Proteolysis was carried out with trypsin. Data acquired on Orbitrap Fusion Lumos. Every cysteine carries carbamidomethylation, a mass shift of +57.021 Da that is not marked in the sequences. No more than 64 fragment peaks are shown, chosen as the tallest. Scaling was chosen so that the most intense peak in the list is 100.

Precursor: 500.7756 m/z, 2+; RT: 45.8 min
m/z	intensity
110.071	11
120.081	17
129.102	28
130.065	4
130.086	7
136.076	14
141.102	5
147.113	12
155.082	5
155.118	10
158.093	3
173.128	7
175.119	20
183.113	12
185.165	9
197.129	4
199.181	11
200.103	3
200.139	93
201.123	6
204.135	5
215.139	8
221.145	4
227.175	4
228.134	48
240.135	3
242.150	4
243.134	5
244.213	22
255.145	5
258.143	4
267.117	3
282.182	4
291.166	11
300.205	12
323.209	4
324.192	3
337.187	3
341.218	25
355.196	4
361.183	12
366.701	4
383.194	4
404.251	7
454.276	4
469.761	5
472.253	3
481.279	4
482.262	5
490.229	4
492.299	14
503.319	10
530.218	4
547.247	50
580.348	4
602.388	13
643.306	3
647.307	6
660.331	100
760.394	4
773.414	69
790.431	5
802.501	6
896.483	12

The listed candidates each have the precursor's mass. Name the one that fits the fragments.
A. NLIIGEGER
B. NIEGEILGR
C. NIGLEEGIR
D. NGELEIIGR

Select A (NLIIGEGER).

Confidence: 99%
Ion assignments: y1 +R 175.119; y3 +GE 361.183; y4 +E 490.229; y5 +G 547.247; y6 +I 660.331; y7 +I 773.414; b2 +NL 228.134; b3 +I 341.218; y1-NH3 158.093; y5-NH3 530.218; y6-NH3 643.306; b3-H2O 323.209; b3-NH3 324.192; a2 200.139; internal-LI-CO 199.181; internal-LI 227.175